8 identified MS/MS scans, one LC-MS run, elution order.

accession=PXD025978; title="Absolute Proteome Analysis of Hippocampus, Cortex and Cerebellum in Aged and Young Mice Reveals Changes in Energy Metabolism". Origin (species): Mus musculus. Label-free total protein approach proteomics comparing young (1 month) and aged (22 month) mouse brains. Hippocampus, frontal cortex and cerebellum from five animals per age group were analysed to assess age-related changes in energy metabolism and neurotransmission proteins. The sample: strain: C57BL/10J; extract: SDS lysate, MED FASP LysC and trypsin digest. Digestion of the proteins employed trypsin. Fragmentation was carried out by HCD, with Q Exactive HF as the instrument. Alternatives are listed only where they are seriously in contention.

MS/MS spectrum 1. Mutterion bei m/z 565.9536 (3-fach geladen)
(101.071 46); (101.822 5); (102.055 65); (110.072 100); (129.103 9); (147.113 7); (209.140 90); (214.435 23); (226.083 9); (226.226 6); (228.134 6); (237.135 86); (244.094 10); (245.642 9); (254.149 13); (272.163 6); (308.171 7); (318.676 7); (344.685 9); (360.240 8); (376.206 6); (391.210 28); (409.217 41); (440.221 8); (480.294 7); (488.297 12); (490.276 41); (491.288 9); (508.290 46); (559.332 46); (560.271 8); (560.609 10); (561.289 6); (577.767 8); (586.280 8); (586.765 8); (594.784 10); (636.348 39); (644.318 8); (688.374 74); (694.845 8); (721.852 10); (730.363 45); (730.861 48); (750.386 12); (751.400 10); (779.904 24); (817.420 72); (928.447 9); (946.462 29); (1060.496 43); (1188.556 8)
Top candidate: HVATVQNEEEAQRGK
Certainty: 0.99
Mass error: +3.2 ppm
Bond coverage: 13 of 14
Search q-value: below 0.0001
Observed mass: 1694.839 Da
Explained peaks:
147.113: y1
360.240: y3
488.297: y4
559.332: y5
688.374: y6
344.685: y6^2+
817.420: y7
946.462: y8
1060.496: y9
1188.556: y10
594.784: y10^2+
644.318: y11^2+
694.845: y12^2+
730.363: y13^2+
779.904: y14^2+
237.135: b2
308.171: b3
409.217: b4
508.290: b5
636.348: b6
318.676: b6^2+
750.386: b7
440.221: b8^2+
129.103: y1-H2O
928.447: y8-H2O
586.280: y10-NH3^2+
721.852: y13-NH3^2+
391.210: b4-H2O
490.276: b5-H2O
245.642: b5-H2O^2+
209.140: a2
480.294: a5
560.271: parent-NH3^3+
226.083: internal-NE-H2O
228.134: internal-VQ
244.094: internal-NE
254.149: internal-VAT-H2O
272.163: internal-VAT
101.071: Imm-Q
102.055: Imm-E
110.072: Imm-H
560.609: parent-NH3^3+ isotope
730.861: y13^2+ isotope

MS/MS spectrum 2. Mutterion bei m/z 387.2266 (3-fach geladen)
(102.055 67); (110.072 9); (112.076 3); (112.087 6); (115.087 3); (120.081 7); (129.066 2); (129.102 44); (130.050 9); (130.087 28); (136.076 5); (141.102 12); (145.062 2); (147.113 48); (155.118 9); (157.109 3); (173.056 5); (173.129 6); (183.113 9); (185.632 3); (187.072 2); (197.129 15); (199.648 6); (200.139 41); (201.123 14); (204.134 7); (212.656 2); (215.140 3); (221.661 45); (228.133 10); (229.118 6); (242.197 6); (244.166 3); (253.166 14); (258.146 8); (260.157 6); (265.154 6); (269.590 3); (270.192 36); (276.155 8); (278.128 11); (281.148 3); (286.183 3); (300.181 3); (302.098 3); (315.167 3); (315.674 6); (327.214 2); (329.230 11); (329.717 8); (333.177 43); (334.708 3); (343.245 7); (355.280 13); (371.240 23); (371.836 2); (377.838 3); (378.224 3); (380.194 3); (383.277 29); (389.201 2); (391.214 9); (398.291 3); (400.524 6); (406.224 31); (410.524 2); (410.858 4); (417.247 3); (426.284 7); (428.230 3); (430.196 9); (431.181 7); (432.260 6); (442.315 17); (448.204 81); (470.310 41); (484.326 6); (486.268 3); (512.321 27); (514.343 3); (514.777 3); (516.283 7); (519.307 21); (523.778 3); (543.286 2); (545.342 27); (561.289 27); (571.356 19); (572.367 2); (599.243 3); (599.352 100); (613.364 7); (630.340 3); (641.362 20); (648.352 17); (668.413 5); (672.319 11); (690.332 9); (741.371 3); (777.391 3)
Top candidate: RIIEEICRK
Certainty: 0.99
Mass error: +3.1 ppm
Bond coverage: 6 of 8
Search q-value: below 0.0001
Observed mass: 1158.658 Da
Explained peaks:
147.113: y1
406.224: y3
519.307: y4
260.157: y4^2+
648.352: y5
777.391: y6
389.201: y6^2+
270.192: b2
383.277: b3
512.321: b4
641.362: b5
129.102: y1-H2O
130.087: y1-NH3
630.340: y5-H2O
315.674: y5-H2O^2+
380.194: y6-H2O^2+
253.166: b2-NH3
242.197: a2
355.280: a3
484.326: a4
613.364: a5
102.055: Imm-E
112.087: Imm-R-NH3

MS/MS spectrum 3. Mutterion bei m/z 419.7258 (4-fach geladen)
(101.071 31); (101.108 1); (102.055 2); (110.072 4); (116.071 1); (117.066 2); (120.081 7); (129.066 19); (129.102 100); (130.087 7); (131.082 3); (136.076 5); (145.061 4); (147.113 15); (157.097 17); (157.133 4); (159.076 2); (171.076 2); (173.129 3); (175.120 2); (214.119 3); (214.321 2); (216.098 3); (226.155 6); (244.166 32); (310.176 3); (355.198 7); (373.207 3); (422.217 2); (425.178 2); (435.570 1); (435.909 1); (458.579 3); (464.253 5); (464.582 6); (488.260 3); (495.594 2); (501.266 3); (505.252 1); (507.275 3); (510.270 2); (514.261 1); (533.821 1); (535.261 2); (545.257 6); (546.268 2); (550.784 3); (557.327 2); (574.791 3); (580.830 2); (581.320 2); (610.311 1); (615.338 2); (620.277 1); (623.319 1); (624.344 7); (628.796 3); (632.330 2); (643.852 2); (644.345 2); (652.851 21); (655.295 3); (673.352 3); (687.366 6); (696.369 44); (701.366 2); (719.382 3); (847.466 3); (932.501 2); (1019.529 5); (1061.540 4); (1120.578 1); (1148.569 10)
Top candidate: GVGASGSFRLAKGDEPK
Certainty: 0.99
Mass error: +3.1 ppm
Bond coverage: 12 of 16
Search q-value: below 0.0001
Observed mass: 1674.874 Da
Explained peaks:
147.113: y1
244.166: y2
373.207: y3
545.257: y5
673.352: y6
580.830: y10^2+
624.344: y11^2+
652.851: y12^2+
435.570: y12^3+
696.369: y13^2+
464.582: y13^3+
488.260: y14^3+
157.097: b2
214.119: b3
932.501: b10
130.087: y1-NH3
226.155: y2-H2O
355.198: y3-H2O
615.338: y11-H2O^2+
643.852: y12-H2O^2+
644.345: y12-NH3^2+
687.366: y13-H2O^2+
129.102: a2
101.071: internal-GA-CO
117.066: internal-SG-CO
129.066: internal-GA
131.082: internal-AS-CO
145.061: internal-SG
159.076: internal-AS
216.098: internal-GAS
101.108: Imm-K
102.055: Imm-E
120.081: Imm-F
435.909: y12^3+ isotope

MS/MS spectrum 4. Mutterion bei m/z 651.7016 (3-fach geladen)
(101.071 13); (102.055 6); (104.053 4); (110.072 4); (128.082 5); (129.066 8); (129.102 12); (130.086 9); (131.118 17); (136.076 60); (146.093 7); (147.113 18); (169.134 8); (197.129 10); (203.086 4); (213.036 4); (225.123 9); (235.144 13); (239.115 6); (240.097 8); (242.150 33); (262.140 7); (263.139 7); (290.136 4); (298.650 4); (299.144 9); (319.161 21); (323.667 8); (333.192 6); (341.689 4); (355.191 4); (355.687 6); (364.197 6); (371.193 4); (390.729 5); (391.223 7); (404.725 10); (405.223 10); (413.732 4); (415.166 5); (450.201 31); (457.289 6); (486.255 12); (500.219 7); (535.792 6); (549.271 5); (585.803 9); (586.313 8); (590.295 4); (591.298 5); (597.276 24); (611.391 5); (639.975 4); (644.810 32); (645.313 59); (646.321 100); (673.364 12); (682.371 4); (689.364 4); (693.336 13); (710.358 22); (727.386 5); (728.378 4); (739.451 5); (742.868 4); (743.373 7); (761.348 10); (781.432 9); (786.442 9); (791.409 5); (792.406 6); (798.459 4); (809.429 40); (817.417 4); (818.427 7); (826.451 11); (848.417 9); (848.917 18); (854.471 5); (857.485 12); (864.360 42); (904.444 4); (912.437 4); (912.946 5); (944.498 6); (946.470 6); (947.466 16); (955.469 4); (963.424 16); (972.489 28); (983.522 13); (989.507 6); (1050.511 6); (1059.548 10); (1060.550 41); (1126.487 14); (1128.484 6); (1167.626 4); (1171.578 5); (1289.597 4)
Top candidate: RVELLQDELALSEPRGK
Certainty: 0.90
Mass error: +7.1 ppm
Bond coverage: 9 of 16
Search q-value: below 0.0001
Observed mass: 1952.083 Da
Explained peaks:
147.113: y1
457.289: y4
673.364: y6
786.442: y7
857.485: y8
611.391: b5
739.451: b6
854.471: b7
983.522: b8
1167.626: b10
129.102: y1-H2O
130.086: y1-NH3
101.071: Imm-Q
102.055: Imm-E
Probably co-isolated: QQNSRLVYVCDPVMGDK (3+), giving y2 262.140, y3 319.161, y4 450.201, y5 549.271, y6 646.321, b6 727.386, y7 761.348, b7 826.451, y8 864.360, y9 963.424, y10 1126.487

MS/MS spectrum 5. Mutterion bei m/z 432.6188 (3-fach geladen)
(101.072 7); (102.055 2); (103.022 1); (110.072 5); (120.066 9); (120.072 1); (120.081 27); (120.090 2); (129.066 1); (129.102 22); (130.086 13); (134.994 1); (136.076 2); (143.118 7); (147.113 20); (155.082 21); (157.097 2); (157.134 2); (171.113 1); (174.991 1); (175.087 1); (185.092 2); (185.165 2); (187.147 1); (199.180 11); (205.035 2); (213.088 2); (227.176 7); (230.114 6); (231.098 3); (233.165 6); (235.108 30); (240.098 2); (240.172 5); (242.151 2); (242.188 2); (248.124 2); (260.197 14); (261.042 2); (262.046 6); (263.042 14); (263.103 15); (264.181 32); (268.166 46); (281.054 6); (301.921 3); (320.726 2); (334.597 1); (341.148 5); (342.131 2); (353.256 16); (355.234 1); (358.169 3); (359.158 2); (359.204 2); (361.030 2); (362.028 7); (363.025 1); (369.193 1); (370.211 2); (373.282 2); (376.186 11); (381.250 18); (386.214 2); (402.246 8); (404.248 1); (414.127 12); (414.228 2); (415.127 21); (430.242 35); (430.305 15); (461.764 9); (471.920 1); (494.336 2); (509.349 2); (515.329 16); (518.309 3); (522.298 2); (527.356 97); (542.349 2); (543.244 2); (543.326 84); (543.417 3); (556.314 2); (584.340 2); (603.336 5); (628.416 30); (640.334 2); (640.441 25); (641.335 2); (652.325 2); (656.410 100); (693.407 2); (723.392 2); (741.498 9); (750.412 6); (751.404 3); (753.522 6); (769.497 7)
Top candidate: RTTALLLPGIIK
Certainty: 0.99
Mass error: +0.7 ppm
Bond coverage: 9 of 11
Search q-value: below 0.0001
Observed mass: 1294.835 Da
Explained peaks:
147.113: y1
260.197: y2
373.282: y3
187.147: y3^2+
430.305: y4
527.356: y5
264.181: y5^2+
640.441: y6
320.726: y6^2+
753.522: y7
359.204: b3
430.242: b4
543.326: b5
656.410: b6
769.497: b7
129.102: y1-H2O
130.086: y1-NH3
242.188: y2-H2O
402.246: a4
515.329: a5
628.416: a6
741.498: a7
143.118: internal-GI-CO
155.082: internal-PG
171.113: internal-GI
199.180: internal-LL-CO
227.176: internal-LL
268.166: internal-LPG
381.250: internal-LLPG

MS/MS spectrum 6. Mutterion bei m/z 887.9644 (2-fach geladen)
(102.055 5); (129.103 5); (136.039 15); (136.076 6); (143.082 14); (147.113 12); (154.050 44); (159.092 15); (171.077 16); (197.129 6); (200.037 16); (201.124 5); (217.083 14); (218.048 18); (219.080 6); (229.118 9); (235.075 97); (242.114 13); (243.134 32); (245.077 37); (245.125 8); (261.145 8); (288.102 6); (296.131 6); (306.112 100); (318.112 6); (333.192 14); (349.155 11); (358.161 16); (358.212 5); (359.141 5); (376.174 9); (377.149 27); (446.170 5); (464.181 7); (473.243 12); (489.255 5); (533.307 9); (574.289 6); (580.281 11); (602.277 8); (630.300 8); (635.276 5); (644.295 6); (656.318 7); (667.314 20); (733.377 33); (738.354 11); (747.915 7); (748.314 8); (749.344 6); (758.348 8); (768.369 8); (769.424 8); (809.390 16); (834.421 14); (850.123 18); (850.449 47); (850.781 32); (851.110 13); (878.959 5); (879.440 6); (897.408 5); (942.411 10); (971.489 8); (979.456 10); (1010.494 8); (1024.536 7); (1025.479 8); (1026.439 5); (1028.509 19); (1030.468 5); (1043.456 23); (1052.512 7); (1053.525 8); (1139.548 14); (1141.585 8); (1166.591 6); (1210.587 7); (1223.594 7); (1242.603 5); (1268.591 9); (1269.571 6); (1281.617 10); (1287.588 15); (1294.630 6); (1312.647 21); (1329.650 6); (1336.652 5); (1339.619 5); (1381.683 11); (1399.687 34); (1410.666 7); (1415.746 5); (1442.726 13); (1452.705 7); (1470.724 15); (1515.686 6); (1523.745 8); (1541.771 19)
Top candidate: EEVAARMNEVISLWK
Certainty: 0.90
Mass error: +3.3 ppm
Bond coverage: 6 of 14
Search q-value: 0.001
Observed mass: 1773.914 Da
Explained peaks:
147.113: y1
333.192: y2
533.307: y4
358.161: b3
1030.468: b9
1242.603: b11
1329.650: b12
1442.726: b13
129.103: y1-H2O
656.318: b12-H2O^2+
102.055: a1
878.959: parent-H2O^2+
879.440: parent-NH3^2+
159.092: Imm-W
Probably co-isolated: SM(+15.99)AASGNLGHTPFLDEL (2+), giving b2 235.075, y2 261.145, b3 306.112, y3 376.174, b4 377.149, b5 464.181, y4 489.255, y6 733.377, y7 834.421, b10 942.411, y8 971.489, y9 1028.509, b11 1043.456, y10 1141.585, y12 1312.647, y13 1399.687, y14 1470.724, b15 1515.686

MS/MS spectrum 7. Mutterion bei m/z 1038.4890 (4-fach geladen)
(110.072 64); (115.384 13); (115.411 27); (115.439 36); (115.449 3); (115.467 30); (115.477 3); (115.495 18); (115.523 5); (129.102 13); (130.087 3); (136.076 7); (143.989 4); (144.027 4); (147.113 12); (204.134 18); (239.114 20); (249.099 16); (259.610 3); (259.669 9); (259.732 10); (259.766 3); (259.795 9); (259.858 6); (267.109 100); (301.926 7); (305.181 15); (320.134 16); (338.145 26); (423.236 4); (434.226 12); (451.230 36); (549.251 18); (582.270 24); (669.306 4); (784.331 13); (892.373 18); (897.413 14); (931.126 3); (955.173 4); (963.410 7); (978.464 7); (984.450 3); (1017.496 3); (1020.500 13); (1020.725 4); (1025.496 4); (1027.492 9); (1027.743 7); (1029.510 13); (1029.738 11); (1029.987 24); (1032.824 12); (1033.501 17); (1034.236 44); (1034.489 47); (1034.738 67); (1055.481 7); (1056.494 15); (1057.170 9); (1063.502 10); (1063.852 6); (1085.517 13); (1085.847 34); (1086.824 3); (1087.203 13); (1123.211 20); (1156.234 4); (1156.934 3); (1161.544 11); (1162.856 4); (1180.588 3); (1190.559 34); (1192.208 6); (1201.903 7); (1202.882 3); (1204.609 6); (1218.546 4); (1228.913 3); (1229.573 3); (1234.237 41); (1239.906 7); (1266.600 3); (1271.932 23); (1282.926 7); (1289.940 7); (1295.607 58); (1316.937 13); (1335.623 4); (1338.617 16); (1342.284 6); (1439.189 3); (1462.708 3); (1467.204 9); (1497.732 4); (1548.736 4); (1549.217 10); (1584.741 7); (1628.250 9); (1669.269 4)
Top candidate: HEALMSDLSAYGSSIQALREQAQSCRQQVAPMDDETGK
Certainty: 0.99
Mass error: +2.8 ppm
Bond coverage: 18 of 37
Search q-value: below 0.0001
Observed mass: 4149.927 Da
Explained peaks:
147.113: y1
204.134: y2
305.181: y3
434.226: y4
549.251: y5
892.373: y8
963.410: y9
1467.204: y27^2+
978.464: y27^3+
1548.736: y28^2+
1032.824: y28^3+
1056.494: y29^3+
1085.517: y30^3+
1123.211: y31^3+
1161.544: y32^3+
1234.237: y34^3+
1271.932: y35^3+
1295.607: y36^3+
1338.617: y37^3+
267.109: b2
338.145: b3
451.230: b4
582.270: b5
669.306: b6
784.331: b7
897.413: b8
984.450: b9
1055.481: b10
1218.546: b11
1063.502: b29^3+
1087.203: b30^3+
1239.906: b34^3+
1282.926: b35^3+
1335.623: b37^3+
129.102: y1-H2O
130.087: y1-NH3
249.099: b2-H2O
320.134: b3-H2O
239.114: a2
423.236: a4
1027.492: a10
1190.559: a11
1034.236: parent-NH3^4+
110.072: Imm-H
136.076: Imm-Y
1034.489: parent-NH3^4+ isotope
1034.738: parent-NH3^4+ 2nd isotope
1085.847: y30^3+ isotope

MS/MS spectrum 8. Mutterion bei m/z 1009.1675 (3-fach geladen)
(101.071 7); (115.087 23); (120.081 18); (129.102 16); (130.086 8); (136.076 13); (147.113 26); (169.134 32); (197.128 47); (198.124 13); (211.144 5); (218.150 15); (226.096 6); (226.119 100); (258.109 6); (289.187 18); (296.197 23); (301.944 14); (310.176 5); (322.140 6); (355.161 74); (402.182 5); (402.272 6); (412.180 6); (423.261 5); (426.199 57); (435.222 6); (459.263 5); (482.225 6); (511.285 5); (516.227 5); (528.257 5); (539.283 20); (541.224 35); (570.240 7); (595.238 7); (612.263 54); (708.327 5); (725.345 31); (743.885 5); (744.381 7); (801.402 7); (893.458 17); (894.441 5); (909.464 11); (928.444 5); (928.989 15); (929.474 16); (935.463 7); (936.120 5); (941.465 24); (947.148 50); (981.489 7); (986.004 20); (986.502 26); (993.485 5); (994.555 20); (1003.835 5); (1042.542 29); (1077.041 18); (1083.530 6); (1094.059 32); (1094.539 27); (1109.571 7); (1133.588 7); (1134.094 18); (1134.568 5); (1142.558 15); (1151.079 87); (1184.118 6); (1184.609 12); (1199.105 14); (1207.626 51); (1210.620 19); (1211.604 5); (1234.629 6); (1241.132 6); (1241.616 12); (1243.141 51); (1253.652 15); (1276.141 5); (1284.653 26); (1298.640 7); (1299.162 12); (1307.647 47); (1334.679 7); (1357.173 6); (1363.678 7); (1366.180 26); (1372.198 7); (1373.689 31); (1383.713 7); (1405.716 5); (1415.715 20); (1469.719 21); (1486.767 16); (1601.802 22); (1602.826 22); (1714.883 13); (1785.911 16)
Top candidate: ADPQEAINCLNAAIDIYTDMGRFTIAAK
Certainty: 0.99
Mass error: +4.0 ppm
Bond coverage: 20 of 27
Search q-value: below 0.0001
Observed mass: 3024.481 Da
Explained peaks:
147.113: y1
218.150: y2
289.187: y3
402.272: y4
994.555: y9
1109.571: y10
1210.620: y11
1373.689: y12
1486.767: y13
743.885: y13^2+
1601.802: y14
801.402: y14^2+
1714.883: y15
1785.911: y16
893.458: y16^2+
928.989: y17^2+
986.004: y18^2+
1042.542: y19^2+
1094.059: y20^2+
1151.079: y21^2+
1207.626: y22^2+
1243.141: y23^2+
1307.647: y24^2+
412.180: b4
541.224: b5
612.263: b6
725.345: b7
129.102: y1-H2O
130.086: y1-NH3
423.261: y8-H2O^2+
1469.719: y13-NH3
1142.558: y21-NH3^2+
1199.105: y22-NH3^2+
1234.629: y23-NH3^2+
1298.640: y24-H2O^2+
1299.162: y24-NH3^2+
595.238: b6-NH3
708.327: b7-NH3
198.124: internal-PQ-CO
226.119: internal-PQ
258.109: internal-QE
355.161: internal-PQE
402.182: internal-AINC
426.199: internal-PQEA
539.283: internal-PQEAI
101.071: Imm-Q
120.081: Imm-F
136.076: Imm-Y
744.381: y13^2+ isotope
986.502: y18^2+ isotope